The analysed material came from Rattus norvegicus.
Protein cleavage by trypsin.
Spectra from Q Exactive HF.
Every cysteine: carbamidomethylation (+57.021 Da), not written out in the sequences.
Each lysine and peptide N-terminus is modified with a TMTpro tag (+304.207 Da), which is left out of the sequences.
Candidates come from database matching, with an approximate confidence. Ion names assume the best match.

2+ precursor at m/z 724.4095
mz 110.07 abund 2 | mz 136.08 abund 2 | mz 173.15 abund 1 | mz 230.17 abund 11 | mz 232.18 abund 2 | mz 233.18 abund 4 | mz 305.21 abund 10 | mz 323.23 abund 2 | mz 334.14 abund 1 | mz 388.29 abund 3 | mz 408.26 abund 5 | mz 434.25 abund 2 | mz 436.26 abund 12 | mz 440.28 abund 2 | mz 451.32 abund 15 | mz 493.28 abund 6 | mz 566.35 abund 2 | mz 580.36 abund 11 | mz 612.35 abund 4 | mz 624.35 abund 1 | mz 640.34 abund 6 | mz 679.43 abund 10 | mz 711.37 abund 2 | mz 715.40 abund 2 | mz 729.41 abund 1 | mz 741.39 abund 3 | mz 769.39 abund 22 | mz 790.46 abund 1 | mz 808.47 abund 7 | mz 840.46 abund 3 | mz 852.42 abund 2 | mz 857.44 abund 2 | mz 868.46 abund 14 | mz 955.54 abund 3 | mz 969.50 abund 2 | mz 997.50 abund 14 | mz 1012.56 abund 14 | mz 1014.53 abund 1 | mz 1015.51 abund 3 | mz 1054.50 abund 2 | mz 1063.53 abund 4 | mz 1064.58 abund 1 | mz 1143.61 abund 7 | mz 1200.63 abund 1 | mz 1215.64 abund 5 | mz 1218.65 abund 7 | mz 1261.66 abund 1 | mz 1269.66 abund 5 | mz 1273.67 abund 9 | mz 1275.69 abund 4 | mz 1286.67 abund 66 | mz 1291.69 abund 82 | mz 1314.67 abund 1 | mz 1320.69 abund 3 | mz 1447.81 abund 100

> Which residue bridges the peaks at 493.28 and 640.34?
Gap of 147.06 observed, consistent with residue mass 147.07 for phenylalanine (F).

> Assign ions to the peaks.
305.21 (tag ion), 334.14 (internal GFE), 408.26 (a1), 436.26 (b1), 451.32 (y1), 493.28 (b2), 580.36 (y2), 612.35 (a3), 640.34 (b3), 679.43 (y3), 715.40 (parent-H2O²⁺), 741.39 (a4), 769.39 (b4), 790.46 (y4-H2O), 808.47 (y4), 840.46 (a5), 868.46 (b5), 955.54 (y5), 969.50 (a6), 997.50 (b6), 1012.56 (y6), 1447.81 (parent)

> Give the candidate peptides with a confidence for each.
MGFEVEK
Estimated confidence: 99%
Could also be: none

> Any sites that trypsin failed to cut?
Missed sites: 0.